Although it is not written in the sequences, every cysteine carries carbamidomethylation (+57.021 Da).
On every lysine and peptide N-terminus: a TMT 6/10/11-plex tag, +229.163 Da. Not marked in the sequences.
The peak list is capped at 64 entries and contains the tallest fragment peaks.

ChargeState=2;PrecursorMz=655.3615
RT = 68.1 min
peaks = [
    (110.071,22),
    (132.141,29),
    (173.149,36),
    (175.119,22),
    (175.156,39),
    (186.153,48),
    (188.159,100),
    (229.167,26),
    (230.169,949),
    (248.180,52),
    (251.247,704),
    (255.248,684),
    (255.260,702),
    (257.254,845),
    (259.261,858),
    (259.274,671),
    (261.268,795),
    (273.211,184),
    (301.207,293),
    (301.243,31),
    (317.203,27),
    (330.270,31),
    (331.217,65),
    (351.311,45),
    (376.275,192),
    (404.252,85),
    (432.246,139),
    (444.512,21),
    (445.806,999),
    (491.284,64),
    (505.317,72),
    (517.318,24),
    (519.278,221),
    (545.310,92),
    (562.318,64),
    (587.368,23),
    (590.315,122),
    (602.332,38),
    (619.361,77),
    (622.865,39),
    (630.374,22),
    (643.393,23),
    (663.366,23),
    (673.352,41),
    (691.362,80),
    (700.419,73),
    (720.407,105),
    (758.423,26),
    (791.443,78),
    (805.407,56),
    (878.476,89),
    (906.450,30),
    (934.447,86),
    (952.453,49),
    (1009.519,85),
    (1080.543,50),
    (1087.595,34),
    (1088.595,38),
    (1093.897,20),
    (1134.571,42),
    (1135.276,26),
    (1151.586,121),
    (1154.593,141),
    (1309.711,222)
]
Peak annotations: y_1 = 376.275; y_2 = 505.317; y_3 = 619.361; y_4 = 720.407; y_5 = 791.443; y_6 = 878.476; y_7 = 1009.519; b_1 = 301.207; b_2 = 432.246; b_3 = 519.278; b_4 = 590.315; b_5 = 691.362; b_6 = 805.407; b_7 = 934.447; y_3-NH3 = 602.332; b_5-H2O = 673.352; a_1 = 273.211; a_2 = 404.252; a_3 = 491.284; a_4 = 562.318; a_5 = 663.366; a_7 = 906.450; precursor = 1309.711; tag ion = 230.169
Call: AMSATNEK (very strong, 99%)
Modifications: only the fixed ones
Formula: C49[13C]8H98N12[15N]2O18S
Calculated mass: 1308.7113 Da
Intensity explained: 31%
Bond coverage: 7 of 7
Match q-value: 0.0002
Protein's organism: Mytilus galloprovincialis
Order not fixed by the main ion series: none

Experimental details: The biological material was derived from Mytilus galloprovincialis. Proteolysis was carried out with trypsin. Acquisition instrument: LTQ Orbitrap Elite.